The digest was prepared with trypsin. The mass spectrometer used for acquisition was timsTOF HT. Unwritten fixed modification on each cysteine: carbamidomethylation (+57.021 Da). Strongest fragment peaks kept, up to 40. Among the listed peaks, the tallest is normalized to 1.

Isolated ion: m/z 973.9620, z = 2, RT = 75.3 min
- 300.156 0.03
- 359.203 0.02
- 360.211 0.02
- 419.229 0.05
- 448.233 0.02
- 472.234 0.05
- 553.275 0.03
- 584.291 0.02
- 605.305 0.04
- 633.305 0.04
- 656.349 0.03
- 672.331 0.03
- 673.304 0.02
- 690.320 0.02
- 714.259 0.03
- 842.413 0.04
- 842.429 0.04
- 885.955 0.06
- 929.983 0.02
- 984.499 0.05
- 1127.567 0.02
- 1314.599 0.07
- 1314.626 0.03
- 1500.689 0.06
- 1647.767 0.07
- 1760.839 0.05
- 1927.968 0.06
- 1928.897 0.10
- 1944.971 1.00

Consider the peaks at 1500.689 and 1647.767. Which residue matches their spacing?
With a residue mass of 147.068, phenylalanine (F) matches the gap of 147.078.

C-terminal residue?
Lysine, i.e. K.

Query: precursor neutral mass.
The calculation (m/z − 1.00728) × 2 returns 1945.909 Da.

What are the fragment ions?
y(4): 472.234
y(6): 656.349
y(8): 842.413
y(10): 984.499
y(14): 1314.599
y(15): 1500.689
y(16): 1647.767
y(17): 1760.839
b(3): 300.156
b(5): 633.305
b(6): 690.320
y(9)-H2O++: 448.233
a(5): 605.305

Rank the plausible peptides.
ADLFWGTGDAAGELAGHMK
Probability correct: 0.99

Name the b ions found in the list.
b3, b5 and b6.

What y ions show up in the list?
y4, y6, y8, y10, y14, y15, y16 and y17.

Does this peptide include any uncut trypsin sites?
None were missed.

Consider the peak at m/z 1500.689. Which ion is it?
The annotation at m/z 1500.689 is y(15), which stands for the last 15 residues (WGTGDAAGELAGHMK), charge 1+.